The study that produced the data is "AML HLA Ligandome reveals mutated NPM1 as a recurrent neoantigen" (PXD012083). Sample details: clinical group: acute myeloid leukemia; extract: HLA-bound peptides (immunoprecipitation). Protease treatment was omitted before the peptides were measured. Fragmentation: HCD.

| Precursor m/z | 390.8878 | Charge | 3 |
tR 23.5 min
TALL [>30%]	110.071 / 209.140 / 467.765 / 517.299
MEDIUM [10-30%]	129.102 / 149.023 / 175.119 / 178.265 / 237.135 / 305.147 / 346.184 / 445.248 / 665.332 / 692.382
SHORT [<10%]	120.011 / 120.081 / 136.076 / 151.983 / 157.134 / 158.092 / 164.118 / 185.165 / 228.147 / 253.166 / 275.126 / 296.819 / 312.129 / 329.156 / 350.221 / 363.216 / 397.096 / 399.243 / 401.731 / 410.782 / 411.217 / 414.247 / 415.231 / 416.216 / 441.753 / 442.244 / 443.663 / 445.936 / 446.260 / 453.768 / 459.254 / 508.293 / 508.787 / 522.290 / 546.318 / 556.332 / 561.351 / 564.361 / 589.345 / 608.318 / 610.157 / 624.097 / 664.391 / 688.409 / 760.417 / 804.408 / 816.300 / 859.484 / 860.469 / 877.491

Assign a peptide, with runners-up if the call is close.
HVIRGYVGNR 0.99

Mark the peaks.
175.119 y1, 346.184 y3, 445.248 y4, 608.318 y5, 665.332 y6, 411.217 y7++, 467.765 y8++, 517.299 y9++, 237.135 b2, 350.221 b3, 441.753 b8++, 158.092 y1-NH3, 329.156 y3-NH3, 804.408 y7-NH3, 459.254 y8-NH3++, 508.787 y9-NH3++, 546.318 b5-NH3, 209.140 a2, 110.071 immonium H, 136.076 immonium Y

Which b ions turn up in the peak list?
b2, b3 and b8.

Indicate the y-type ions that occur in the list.
y1, y3, y4, y5, y6, y7, y8 and y9.